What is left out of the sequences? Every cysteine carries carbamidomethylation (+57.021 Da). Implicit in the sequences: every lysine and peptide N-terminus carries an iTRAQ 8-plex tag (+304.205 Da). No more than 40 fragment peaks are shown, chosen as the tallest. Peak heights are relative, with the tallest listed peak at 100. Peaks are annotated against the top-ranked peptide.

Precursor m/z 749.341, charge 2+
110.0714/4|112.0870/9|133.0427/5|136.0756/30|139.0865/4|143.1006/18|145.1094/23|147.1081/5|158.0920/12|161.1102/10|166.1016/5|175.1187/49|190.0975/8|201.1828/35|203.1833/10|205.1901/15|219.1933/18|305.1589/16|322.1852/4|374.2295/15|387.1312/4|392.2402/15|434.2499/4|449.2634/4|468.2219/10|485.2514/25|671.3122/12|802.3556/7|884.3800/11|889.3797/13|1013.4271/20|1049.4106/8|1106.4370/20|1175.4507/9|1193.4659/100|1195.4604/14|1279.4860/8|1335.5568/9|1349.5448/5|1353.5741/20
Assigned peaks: y1 175.1187, immonium Y 136.0756, y3 485.2514, b7 1013.4271, y9 1106.4370, y2-NH3 305.1589, b1 392.2402, y7 889.3797, y1-NH3 158.0920, y5 671.3122, b6 884.3800, y3-NH3 468.2219, immonium R-NH3 112.0870, y8 1049.4106, y6 802.3556, immonium C(cam) 133.0427, b2 449.2634, y2 322.1852
Best match: SGCSMGEYFR
Conf.: secure, 99%
Calculated monoisotopic mass: 1496.6695 Da
Share of listed intensity explained: 44%
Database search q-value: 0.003
Order not shown by the fragments: none

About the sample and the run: Peptides were generated by digestion with trypsin. Acquisition instrument: Q Exactive.